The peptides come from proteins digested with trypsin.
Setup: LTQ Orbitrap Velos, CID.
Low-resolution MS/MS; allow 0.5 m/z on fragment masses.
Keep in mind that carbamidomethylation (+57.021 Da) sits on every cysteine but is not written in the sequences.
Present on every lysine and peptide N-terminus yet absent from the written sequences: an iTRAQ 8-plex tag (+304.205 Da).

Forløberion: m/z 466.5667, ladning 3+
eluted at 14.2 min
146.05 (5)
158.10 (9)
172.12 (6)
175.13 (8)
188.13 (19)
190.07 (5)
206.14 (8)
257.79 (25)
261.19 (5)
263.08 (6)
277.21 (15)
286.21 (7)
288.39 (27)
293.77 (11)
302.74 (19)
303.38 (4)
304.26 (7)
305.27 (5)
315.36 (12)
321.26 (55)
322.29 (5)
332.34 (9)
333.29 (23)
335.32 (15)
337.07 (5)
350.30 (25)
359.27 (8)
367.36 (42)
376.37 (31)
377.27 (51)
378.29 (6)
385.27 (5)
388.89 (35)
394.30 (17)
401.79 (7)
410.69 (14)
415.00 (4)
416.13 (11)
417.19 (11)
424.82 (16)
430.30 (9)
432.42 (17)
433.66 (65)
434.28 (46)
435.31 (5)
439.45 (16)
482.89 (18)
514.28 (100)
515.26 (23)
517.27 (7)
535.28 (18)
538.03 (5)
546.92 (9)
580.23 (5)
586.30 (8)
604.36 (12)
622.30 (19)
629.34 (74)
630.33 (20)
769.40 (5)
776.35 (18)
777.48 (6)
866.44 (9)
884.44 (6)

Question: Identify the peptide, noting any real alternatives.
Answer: ETSM(ox)DPELR
How sure: 99%

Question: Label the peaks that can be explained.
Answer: [(175.13, "y1 +R"), (514.28, "y4 +PEL"), (257.79, "y4++"), (629.34, "y5 +D"), (315.36, "y5++"), (776.35, "y6 +M(ox)"), (388.89, "y6++"), (432.42, "y7++ +S"), (482.89, "y8++ +T"), (434.28, "b1 +E"), (535.28, "b2 +T"), (622.30, "b3 +S"), (769.40, "b4 +M(ox)"), (385.27, "b4++"), (884.44, "b5 +D"), (158.10, "y1-NH3"), (517.27, "b2-H2O"), (604.36, "b3-H2O"), (376.37, "b4-H2O++"), (433.66, "b5-H2O++"), (546.92, "b7-H2O++"), (435.31, "b1 M+1"), (515.26, "y4 M+1"), (630.33, "y5 M+1"), (777.48, "y6 M+1")]

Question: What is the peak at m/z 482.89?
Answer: Ion y8++ is the peak at m/z 482.89: the last 8 residues (TSMDPELR), charge 2+.